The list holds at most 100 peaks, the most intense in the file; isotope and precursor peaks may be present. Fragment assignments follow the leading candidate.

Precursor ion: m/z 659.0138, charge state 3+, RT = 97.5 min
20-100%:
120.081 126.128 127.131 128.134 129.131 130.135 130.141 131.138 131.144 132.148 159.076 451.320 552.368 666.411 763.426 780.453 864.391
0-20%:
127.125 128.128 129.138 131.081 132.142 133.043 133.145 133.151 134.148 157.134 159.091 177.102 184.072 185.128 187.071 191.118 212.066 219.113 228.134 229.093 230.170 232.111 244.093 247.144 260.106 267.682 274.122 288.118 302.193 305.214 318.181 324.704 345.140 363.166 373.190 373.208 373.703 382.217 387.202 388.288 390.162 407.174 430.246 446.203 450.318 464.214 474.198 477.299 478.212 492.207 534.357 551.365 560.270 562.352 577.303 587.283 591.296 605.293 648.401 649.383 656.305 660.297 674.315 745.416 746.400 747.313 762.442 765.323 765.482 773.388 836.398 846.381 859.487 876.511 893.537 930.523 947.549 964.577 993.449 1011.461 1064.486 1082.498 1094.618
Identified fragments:
| m/z | ion |
|---|---|
| 451.320 | y1 +K[TMTpro] |
| 552.368 | y2 +T |
| 666.411 | y3 +N |
| 780.453 | y4 +N |
| 893.537 | y5 +I |
| 964.577 | y6 +A |
| 159.076 | b2 +TG |
| 288.118 | b3 +E |
| 345.140 | b4 +G |
| 492.207 | b5 +F |
| 605.293 | b6 +L |
| 765.323 | b7 +C[Carbamidomethyl] |
| 864.391 | b8 +V |
| 1011.461 | b9 +F |
| 1082.498 | b10 +A |
| 534.357 | y2-18 |
| 267.682 | y2-18(2+) |
| 648.401 | y3-18 |
| 649.383 | y3-17 |
| 324.704 | y3-18(2+) |
| 762.442 | y4-18 |
| 763.426 | y4-17 |
| 382.217 | y4-17(2+) |
| 876.511 | y5-17 |
| 947.549 | y6-17 |
| 1094.618 | y7-17 |
| 474.198 | b5-18 |
| 587.283 | b6-18 |
| 747.313 | b7-18 |
| 846.381 | b8-18 |
| 993.449 | b9-18 |
| 1064.486 | b10-18 |
| 464.214 | a5 |
| 836.398 | a8 |
| 157.134 | int AI-28 |
| 185.128 | int AI |
| 187.071 | int GE |
| 191.118 | int FA-28 |
| 219.113 | int FA |
| 228.134 | int IN |
| 229.093 | int NN |
| 232.111 | int C[Carbamidomethyl]V-28 |
| 244.093 | int GEG |
| 247.144 | int VF |
| 260.106 | int C[Carbamidomethyl]V |
| 274.122 | int LC[Carbamidomethyl] |
| 318.181 | int GFL |
| 373.190 | int LC[Carbamidomethyl]V |
| 407.174 | int C[Carbamidomethyl]VF |
| 478.212 | int GFLC[Carbamidomethyl] |
| 120.081 | imm F |
| 133.043 | imm C(cam) |
| 305.214 | tag ion |
| 126.128 | reporter ion |
| 127.125 | reporter ion |
| 127.131 | reporter ion |
| 128.128 | reporter ion |
| 128.134 | reporter ion |
| 129.131 | reporter ion |
| 129.138 | reporter ion |
| 130.135 | reporter ion |
| 130.141 | reporter ion |
| 131.138 | reporter ion |
| 131.144 | reporter ion |
| 132.142 | reporter ion |
| 132.148 | reporter ion |
| 133.145 | reporter ion |
| 133.151 | reporter ion |
| 134.148 | reporter ion |
Sequence: TGEGFLC[Carbamidomethyl]VFAINNTK[TMTpro]
P(correct): 99%
Theoretical neutral mass: 1974.0205 Da; Precursor error: -0.5 ppm; Explained intensity: 85%; Cleavages seen: 13 of 14; Stretches of unproven order: T1-G2

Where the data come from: The sample was prepared from Rattus norvegicus. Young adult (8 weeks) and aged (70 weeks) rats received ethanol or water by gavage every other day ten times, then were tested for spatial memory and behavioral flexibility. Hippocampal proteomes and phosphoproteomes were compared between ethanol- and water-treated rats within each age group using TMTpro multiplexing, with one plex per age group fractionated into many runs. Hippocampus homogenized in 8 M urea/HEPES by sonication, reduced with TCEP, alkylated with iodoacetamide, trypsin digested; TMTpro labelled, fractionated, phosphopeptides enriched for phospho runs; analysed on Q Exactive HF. Proteins were digested with trypsin. Spectrometer: Q Exactive HF.